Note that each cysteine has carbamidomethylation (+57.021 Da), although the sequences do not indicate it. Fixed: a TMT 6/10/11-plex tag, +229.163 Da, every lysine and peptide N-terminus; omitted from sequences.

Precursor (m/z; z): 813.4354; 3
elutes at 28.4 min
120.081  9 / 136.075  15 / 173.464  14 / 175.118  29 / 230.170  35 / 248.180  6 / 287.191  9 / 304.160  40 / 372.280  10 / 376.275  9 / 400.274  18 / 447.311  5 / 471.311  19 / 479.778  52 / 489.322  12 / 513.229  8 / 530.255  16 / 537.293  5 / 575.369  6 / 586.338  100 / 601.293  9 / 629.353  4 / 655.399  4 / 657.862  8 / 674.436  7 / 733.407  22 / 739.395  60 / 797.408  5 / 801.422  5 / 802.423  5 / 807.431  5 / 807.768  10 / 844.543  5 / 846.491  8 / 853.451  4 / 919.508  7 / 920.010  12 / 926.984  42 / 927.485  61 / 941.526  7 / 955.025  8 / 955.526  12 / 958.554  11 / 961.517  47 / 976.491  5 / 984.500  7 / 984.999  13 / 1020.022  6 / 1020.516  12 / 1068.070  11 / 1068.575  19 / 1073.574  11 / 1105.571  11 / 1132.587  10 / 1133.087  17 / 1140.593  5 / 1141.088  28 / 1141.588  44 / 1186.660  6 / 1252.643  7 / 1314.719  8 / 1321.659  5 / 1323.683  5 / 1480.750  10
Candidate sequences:
#1 GLAN[Deamidated]FLDYGAIDKAPEER [0.99]
Calculated mass: 2437.2895 Da; Error: -2.1 ppm; Backbone bonds with an ion: 16 of 17; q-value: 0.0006; Order not shown by the fragments: P15-E16
Peak identities: 120.081 = imm. F; 136.075 = imm. Y; 175.118 = y1+; 230.170 = whole tag; 287.191 = b1+; 304.160 = y2+; 372.280 = a2+; 400.274 = b2+; 471.311 = b3+; 479.778 = y6++; 513.229 = y4-NH3+; 530.255 = y4+; 537.293 = y7++; 586.338 = b4+; 601.293 = y5+; 629.353 = y9++; 655.399 = int. KAPE; 657.862 = y10++; 733.407 = b5+; 739.395 = y11++; 807.431 = prec-H2O+++; 807.768 = prec-H2O+++ isotope; 846.491 = b6+; 853.451 = y13++; 919.508 = b13++; 920.010 = b13++ isotope; 926.984 = y14++; 927.485 = y14++ isotope; 941.526 = y6-NH3+; 955.025 = b14++; 955.526 = b14++ isotope; 958.554 = y6+; 961.517 = b7+; 984.500 = y15++; 984.999 = y15++ isotope; 1020.022 = y16++; 1020.516 = y16++ isotope; 1068.070 = b16++; 1068.575 = b16++ isotope; 1073.574 = y7+; 1132.587 = b17++; 1133.087 = b17++ isotope; 1186.660 = y8+; 1252.643 = b10+; 1314.719 = y10+; 1480.750 = b12+

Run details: Taxon: Thermochaetoides thermophila. Sample conditions: strain: CGMCC 3.17990; material: mycelium; medium: CCM medium; time: 3 days growth; temperature: 30, 50 and 55 °C mixed in one TMT set; fraction: 12. The digestion used trypsin. Mass spectrometer: Q Exactive Plus. Fragmentation method: HCD.